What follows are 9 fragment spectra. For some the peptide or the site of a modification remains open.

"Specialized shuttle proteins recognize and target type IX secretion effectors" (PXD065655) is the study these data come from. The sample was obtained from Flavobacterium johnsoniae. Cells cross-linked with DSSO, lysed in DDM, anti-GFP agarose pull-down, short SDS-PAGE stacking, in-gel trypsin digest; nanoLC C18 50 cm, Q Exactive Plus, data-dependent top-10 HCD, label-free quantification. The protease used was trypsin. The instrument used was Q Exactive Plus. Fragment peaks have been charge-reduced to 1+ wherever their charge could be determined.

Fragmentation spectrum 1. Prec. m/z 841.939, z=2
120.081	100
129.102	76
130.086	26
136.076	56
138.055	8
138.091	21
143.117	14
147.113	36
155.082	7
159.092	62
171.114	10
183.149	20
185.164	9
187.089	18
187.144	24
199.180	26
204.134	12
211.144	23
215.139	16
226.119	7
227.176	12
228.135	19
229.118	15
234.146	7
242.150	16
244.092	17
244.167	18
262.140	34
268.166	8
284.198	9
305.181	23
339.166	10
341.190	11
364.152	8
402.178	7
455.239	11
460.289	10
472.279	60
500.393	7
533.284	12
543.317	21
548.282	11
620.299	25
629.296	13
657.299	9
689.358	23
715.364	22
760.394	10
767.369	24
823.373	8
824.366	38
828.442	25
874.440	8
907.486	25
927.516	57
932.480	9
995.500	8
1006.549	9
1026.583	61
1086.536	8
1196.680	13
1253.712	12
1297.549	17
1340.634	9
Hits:
#1 AGDWGGIVVLGDAPIN[Deamidated]K | very high
Modifications: deamidation on N16; Elemental formula: C76H119N19O24; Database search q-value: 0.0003; Protein match: T9SS C-terminal target domain-containing protein (SAMN05444388_108162, A0A1M6PPE8); Residues: 129-145
Peak assignments:
129.102 y1-H2O
159.092 immonium W
1026.583 y10
472.279 y4
927.516 y9
147.113 y1
262.140 y2
130.086 y1-NH3
828.442 y8
715.364 y7
543.317 y5
228.135 internal-GGI
244.092 b3
1196.680 y12
1253.712 y13
657.299 b7

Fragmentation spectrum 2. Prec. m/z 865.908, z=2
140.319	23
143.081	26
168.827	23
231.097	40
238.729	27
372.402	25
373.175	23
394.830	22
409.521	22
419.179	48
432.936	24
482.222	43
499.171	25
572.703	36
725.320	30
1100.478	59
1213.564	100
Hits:
#1 TSTEVLDFLNEYGS[Formyl]K | very low
Peak assignments:
1213.564 y10
1100.478 y9
419.179 b4
482.222 y4
231.097 internal-TE
725.320 y6

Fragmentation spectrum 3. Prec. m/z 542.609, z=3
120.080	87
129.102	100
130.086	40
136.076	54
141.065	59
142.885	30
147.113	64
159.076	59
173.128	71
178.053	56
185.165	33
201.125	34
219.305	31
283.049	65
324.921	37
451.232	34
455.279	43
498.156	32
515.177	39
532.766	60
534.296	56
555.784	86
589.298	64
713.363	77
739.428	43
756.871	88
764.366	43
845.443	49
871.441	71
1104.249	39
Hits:
#1 LSSDLHN[Deamidated]AVVAQNEK | moderate
Peak assignments:
129.102 y1-H2O
756.871 y14++
555.784 y10++
713.363 y13++
173.128 a2
589.298 y5
147.113 y1
130.086 y1-NH3
201.125 b2

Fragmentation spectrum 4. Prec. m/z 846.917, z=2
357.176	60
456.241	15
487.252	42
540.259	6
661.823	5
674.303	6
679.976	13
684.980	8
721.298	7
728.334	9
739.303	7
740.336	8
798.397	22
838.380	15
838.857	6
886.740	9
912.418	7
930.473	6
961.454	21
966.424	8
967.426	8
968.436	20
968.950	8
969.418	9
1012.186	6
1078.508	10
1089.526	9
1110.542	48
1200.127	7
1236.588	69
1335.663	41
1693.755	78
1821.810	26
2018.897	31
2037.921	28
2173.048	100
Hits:
#1 NEIVFQYSNYLSSK via the M+1 peak | high
Modifications: none; Elemental formula: C77H114N18O25; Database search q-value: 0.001; Protein match: Thioredoxin-related protein (SAMN05444388_108105, A0A1M5RE31); Residues: 130-143
Peak assignments:
1236.588 y10
357.176 b3
1335.663 y11
798.397 y7
961.454 y8
456.241 b4
1089.526 y9

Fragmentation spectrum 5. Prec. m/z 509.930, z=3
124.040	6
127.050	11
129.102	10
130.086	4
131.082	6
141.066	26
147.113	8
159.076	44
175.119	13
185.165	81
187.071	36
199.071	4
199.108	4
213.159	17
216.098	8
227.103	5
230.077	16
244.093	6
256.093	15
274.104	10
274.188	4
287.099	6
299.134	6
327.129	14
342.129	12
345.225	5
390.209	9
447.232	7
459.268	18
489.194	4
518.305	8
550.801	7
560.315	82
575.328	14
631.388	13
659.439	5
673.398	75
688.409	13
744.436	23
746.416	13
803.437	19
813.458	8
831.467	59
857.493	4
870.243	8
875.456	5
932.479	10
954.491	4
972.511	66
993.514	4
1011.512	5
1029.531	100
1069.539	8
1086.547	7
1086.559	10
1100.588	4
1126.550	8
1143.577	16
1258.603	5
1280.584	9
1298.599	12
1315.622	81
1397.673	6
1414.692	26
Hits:
#1 IVGDNPE[Carbamidomethyl]DIKNTR | very low
#2 IVGDNPED[Carbamidomethyl]IKNTR | very low
#3 IVGDNPEDIK[Carbamidomethyl]NTR | very low
#4 IVGD[Carbamidomethyl]NPEDIKNTR | very low
Peak assignments under the best match:
1029.531 y8
185.165 a2
1315.622 y11
1414.692 y12
213.159 b2
1143.577 y9
327.129 internal-DNP
631.388 y5
746.416 y6
175.119 y1
1298.599 y11-NH3
932.479 y7
390.209 y3
1126.550 y9-NH3
518.305 y4
287.099 internal-GDN
1397.673 y12-NH3
1258.603 y10
1011.512 y8-H2O

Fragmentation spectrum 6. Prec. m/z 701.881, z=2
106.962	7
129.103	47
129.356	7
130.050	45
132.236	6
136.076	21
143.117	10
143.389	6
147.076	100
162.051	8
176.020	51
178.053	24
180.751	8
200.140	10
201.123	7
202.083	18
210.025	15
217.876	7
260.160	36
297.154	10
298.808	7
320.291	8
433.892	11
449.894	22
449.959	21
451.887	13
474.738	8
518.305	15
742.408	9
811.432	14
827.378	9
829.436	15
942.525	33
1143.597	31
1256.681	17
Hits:
#1 KVGNTELSISNLQ | high
Modifications: none; Elemental formula: C59H103N17O22; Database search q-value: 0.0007; Protein match: T9SS sorting signal type C domain-containing protein (SAMN05444388_1341, A0A1M5WDX0); Residues: 425-437
Peak assignments:
147.076 y1
130.050 y1-NH3
260.160 y2
942.525 b9
1143.597 b11
202.083 internal-SN
1256.681 b12
829.436 b8
811.432 b8-H2O
742.408 b7
201.123 internal-LS

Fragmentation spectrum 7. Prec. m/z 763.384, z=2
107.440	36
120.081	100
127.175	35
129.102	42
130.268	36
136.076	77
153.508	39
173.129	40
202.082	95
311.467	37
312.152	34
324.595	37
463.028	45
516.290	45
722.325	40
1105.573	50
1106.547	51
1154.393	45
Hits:
#1 SNFATNNFILNNR via the M+1 peak | moderate
Peak assignments:
120.081 immonium F
202.082 b2
1105.573 y9
516.290 y4

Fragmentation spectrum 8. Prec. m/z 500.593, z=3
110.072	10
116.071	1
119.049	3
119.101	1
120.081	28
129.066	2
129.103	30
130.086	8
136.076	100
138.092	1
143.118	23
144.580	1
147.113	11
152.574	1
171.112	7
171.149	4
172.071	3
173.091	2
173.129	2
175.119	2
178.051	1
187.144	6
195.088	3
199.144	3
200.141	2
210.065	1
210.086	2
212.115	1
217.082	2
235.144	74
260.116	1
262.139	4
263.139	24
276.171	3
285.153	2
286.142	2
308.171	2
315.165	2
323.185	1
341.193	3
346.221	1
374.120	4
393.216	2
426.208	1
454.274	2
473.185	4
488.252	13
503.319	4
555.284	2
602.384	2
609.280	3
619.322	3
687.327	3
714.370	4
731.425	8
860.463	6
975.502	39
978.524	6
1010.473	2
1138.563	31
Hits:
#1 YVVYN[Deamidated]EEVKIDK | very high
Modifications: deamidation on N5; Elemental formula: C69H106N14O23; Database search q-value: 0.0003; Protein match: S9 family peptidase (BKM63_04385, A0A1J7CCD4); Residues: 94-105
Peak assignments:
136.076 immonium Y
235.144 a2
975.502 y8
1138.563 y9
129.103 y1-H2O
263.139 b2
488.252 y8++
147.113 y1
731.425 y6
130.086 y1-NH3
860.463 y7
171.149 internal-VV-CO
262.139 y2
503.319 y4
374.120 internal-N[Deamidated]EE
473.185 internal-N[Deamidated]EEV
199.144 internal-VV
619.322 y10++
602.384 y5

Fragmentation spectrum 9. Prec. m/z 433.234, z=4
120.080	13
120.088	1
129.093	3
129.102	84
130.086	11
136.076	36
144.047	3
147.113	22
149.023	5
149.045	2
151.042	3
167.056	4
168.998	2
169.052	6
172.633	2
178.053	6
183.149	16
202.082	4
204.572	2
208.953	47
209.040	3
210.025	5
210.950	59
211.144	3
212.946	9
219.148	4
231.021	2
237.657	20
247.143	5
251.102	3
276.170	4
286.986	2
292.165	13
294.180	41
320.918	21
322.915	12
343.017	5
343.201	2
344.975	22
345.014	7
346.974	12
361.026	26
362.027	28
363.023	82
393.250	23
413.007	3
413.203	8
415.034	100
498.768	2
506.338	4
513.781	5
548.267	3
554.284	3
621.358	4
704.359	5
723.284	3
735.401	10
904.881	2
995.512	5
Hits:
#1 YKPISDYKNN[Deamidated]LVFK | high
#2 YKPISDYKN[Deamidated]NLVFK | very low
Modifications: deamidation on N10; Elemental formula: C82H124N18O23; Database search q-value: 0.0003; Protein match: Carboxyl-terminal processing protease (SAMN05444388_101511, A0A1M5GQG6); Residues: 650-663
Peak assignments under the best match:
129.102 y1-H2O
294.180 y2
136.076 immonium Y
393.250 y3
147.113 y1
120.080 immonium F
292.165 b2
130.086 y1-NH3
735.401 y6
413.203 internal-PISD
995.512 b8
704.359 b6
513.781 y8++
276.170 y2-H2O
621.358 y5